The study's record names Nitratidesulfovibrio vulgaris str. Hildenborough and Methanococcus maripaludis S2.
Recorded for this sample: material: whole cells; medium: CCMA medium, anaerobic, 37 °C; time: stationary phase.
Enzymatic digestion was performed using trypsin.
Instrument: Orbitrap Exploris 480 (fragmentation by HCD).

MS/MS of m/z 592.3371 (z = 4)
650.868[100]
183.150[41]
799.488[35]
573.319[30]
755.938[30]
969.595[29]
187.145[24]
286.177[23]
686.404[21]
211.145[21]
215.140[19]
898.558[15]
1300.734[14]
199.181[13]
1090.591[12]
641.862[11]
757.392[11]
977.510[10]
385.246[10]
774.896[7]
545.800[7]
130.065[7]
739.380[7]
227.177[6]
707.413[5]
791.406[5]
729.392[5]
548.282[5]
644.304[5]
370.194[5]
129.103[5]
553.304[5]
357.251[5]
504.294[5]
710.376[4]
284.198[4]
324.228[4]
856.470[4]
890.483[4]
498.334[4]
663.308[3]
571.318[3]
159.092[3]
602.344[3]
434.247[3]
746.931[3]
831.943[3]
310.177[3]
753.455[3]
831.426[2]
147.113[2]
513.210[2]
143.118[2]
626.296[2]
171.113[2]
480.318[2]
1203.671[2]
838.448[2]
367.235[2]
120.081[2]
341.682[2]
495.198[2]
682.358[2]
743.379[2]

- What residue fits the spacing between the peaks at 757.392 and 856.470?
  The spacing of 99.078 matches valine (V), whose residue mass is 99.068.

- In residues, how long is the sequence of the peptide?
  The peptide is 21 residues long.

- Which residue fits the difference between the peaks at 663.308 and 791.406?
  Here the gap is 128.098, a match for lysine (K) with its residue mass of 128.095.

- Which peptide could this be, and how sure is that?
  LIEGWTGVPIPILSVKDHTYK (high, 99%)

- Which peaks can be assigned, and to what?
  650.868,y(11)++
183.150,int PI-CO
755.938,y(13)++
211.145,int PI
1300.734,y(11)+
199.181,a(2)+
1090.591,y(9)+
641.862,y(11)-H2O++
757.392,b(7)+
977.510,y(8)+
545.800,y(9)++
739.380,b(7)-H2O+
227.177,b(2)+
707.413,y(12)++
791.406,y(6)+
729.392,a(7)+
548.282,y(4)+
129.103,y(1)-H2O+
504.294,y(13)+++
324.228,int IPI
856.470,b(8)+
890.483,y(7)+
663.308,y(5)+
159.092,imm. W
602.344,y(10)++
434.247,y(11)+++
746.931,y(13)-H2O++
310.177,y(2)+
147.113,y(1)+
1203.671,y(10)+
838.448,b(8)-H2O+
367.235,int GVPI
682.358,b(6)-H2O+
Another precursor seems to contribute: TLAVILPAVMR, 2+, precursor 592.37. Ions: b(2)+ 215.140, b(3)+ 286.177, b(4)+ 385.246, b(5)+ 498.334, y(5)+ 573.319, y(6)+ 686.404, y(7)+ 799.488, y(8)+ 898.558, y(9)+ 969.595